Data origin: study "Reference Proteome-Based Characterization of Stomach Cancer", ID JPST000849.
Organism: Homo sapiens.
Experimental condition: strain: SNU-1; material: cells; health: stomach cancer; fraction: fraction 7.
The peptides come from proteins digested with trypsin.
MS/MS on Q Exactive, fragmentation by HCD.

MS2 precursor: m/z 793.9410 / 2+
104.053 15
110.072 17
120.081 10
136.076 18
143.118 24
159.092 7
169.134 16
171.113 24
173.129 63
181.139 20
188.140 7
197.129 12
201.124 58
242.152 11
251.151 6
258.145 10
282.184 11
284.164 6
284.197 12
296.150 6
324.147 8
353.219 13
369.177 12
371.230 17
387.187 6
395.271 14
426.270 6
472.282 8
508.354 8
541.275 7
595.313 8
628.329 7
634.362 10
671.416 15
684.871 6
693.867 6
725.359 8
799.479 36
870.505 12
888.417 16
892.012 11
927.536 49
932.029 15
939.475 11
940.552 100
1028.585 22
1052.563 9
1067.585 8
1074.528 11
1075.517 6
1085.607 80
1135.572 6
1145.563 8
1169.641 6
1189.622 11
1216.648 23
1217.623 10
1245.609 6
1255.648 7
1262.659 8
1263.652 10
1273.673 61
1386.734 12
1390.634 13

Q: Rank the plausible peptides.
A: SIIGMGTGAGAYILTR(+6)
Est. probability: 0.99

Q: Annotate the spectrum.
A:
immonium M	104.05
immonium Y	136.08
internal IG-CO	143.12
internal IG	171.11
a2	173.13
y1	181.14
b2	201.12
y2	282.18
internal IIG	284.20
b4-H2O	353.22
b4	371.23
y3	395.27
y4	508.35
b6-H2O	541.28
y13-H2O^2	628.33
y5	671.42
y14-H2O^2	684.87
y7	799.48
y8	870.51
y9	927.54
y10	1028.59
y11-H2O	1067.59
y11	1085.61
y12	1216.65
y13-H2O	1255.65
y13	1273.67
y14	1386.73